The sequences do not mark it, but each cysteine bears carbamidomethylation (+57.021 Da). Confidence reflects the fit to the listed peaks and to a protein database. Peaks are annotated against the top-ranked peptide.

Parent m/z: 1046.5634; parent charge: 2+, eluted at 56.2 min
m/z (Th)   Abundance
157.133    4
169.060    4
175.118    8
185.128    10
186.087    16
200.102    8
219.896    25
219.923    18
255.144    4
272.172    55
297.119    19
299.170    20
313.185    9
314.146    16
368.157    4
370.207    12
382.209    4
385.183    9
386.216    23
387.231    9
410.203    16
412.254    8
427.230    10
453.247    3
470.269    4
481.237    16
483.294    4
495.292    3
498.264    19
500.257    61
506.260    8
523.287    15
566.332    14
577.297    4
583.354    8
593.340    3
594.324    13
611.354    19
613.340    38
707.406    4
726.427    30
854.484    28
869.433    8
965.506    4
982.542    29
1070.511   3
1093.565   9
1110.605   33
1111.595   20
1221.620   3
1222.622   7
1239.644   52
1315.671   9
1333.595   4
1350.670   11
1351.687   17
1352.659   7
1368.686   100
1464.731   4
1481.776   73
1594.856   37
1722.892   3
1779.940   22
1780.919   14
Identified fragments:
- y_1, 175.118
- y_2, 272.172
- y_3, 386.216
- y_4, 500.257
- y_5, 613.340
- y_6, 726.427
- y_7, 854.484
- y_8, 982.542
- y_9, 1110.605
- y_10, 1239.644
- y_11, 1368.686
- y_12, 1481.776
- y_13, 1594.856
- y_14, 1722.892
- y_15, 1779.940
- b_2, 185.128
- b_3, 313.185
- b_4, 370.207
- b_5, 498.264
- b_6, 611.354
- y_2-NH3, 255.144
- y_10-NH3, 1222.622
- y_11-H2O, 1350.670
- y_12-NH3, 1464.731
- b_5-NH3, 481.237
- b_6-H2O, 593.340
- b_6-NH3, 594.324
- b_7-NH3, 707.406
- b_9-NH3, 965.506
- b_10-NH3, 1093.565
- b_11-NH3, 1221.620
- a_2, 157.133
- a_5, 470.269
- a_6, 583.354
- int QG, 186.087
- int AQ, 200.102
- int GQL, 299.170
- int QGQ, 314.146
- int QQQ, 385.183
- int GQLI, 412.254
- int QGQL, 427.230
- int QQLI, 483.294
Candidate: IAQGQLIEEQQQLINNPR
Conf.: 0.99
Mods: none; Molecular formula: C89H150N28O30; Intensity explained: 79%; Bonds covered: 16 of 17; From protein: Fat-body protein 1 (Fbp1, Q04691); Protein positions: 634-651; Organism: Drosophila melanogaster; Neutral mass: 2091.112 Da; Residues whose order the peaks leave open: I1-A2

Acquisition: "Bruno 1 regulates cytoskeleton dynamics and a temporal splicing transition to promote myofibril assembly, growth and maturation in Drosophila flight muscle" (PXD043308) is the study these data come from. The sample analysed here came from Drosophila melanogaster. Experimental condition: material: flight muscle. The digesting enzyme was trypsin. Recorded with HCD fragmentation (instrument: Q Exactive HF).